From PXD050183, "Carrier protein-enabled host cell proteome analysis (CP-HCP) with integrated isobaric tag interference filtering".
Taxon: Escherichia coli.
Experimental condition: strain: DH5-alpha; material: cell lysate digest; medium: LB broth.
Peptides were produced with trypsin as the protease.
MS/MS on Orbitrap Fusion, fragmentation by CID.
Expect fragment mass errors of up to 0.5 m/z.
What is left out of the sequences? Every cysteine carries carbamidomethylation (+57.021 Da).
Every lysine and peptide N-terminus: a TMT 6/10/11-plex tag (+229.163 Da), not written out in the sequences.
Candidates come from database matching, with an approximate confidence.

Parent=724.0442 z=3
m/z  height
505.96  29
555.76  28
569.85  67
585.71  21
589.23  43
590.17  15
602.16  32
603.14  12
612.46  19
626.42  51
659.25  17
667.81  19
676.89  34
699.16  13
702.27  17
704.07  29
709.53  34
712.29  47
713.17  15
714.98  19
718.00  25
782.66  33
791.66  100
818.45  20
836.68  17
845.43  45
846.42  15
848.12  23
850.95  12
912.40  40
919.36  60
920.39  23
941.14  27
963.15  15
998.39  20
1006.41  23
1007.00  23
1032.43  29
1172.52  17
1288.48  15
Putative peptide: RGEFYQQLTNDLETAR 99%
Theoretical neutral mass: 2169.1017 Da
Error: +4.2 ppm
Explained intensity: 54%
Cleavages seen: 10 of 15
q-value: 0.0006
From protein: 2-amino-3-ketobutyrate coenzyme A ligase (kbl, P0AB78)
Protein's organism: Escherichia coli
Order not shown by the fragments: R1-Y5, N10-D11
Peak annotations: 505.96 is b6 2+, 569.85 is b7 2+, 589.23 is y5, 590.17 is y5 M+1, 626.42 is b8 2+, 667.81 is b9-H2O 2+, 676.89 is b9 2+, 702.27 is b4-NH3, 791.66 is b11 2+, 818.45 is y7, 848.12 is b12 2+, 912.40 is b13 2+, 919.36 is y8, 920.39 is y8 M+1, 963.15 is b14 2+, 998.39 is b15 2+, 1032.43 is y9, 1288.48 is y11